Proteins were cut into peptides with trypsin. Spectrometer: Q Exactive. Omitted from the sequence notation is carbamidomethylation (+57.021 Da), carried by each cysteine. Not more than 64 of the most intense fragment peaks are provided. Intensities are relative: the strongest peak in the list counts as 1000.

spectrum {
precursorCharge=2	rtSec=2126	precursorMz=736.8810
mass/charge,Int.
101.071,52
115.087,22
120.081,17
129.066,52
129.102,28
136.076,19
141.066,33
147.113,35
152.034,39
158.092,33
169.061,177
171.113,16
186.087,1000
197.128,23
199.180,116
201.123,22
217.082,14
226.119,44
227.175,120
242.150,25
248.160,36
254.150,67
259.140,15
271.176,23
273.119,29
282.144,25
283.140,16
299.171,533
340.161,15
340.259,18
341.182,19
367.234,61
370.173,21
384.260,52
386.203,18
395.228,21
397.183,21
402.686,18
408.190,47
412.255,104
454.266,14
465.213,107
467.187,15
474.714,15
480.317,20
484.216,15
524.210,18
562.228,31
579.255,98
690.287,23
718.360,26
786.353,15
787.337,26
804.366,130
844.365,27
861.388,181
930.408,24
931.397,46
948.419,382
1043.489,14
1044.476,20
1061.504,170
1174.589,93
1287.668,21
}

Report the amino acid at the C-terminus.
Lysine (K).

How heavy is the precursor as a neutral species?
1471.747 Da, the result of (m/z minus 1.00728) times 2.

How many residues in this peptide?
Length: 14 residues.

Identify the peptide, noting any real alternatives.
GQILISGPQNGCTK
How sure: 99%

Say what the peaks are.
{"101.071": "Imm-Q", "129.102": "y1-H2O", "147.113": "y1", "158.092": "a2", "169.061": "b2-NH3", "186.087": "b2", "199.180": "int(IL-CO)", "201.123": "int(IS)", "226.119": "int(PQ)", "227.175": "int(IL)", "242.150": "int(QI)", "248.160": "y2", "271.176": "a3", "282.144": "b3-NH3", "283.140": "int(GPQ)", "299.171": "b3", "340.161": "int(PQN)", "340.259": "int(ILI)", "370.173": "int(SGPQ)", "384.260": "a4", "395.228": "b4-NH3", "397.183": "int(GPQN)", "402.686": "y7²⁺", "408.190": "y3", "412.255": "b4", "465.213": "y4", "474.714": "y9²⁺", "562.228": "y5-NH3", "579.255": "y5", "690.287": "y6-NH3", "786.353": "y7-H2O", "787.337": "y7-NH3", "804.366": "y7", "844.365": "y8-NH3", "861.388": "y8", "930.408": "y9-H2O", "931.397": "y9-NH3", "948.419": "y9", "1043.489": "y10-H2O", "1044.476": "y10-NH3", "1061.504": "y10", "1174.589": "y11", "1287.668": "y12"}

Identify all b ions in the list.
b2, b3 and b4.

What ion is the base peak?
The m/z 186.087 peak is b2, meaning the first 2 residues (GQ), charge 1+.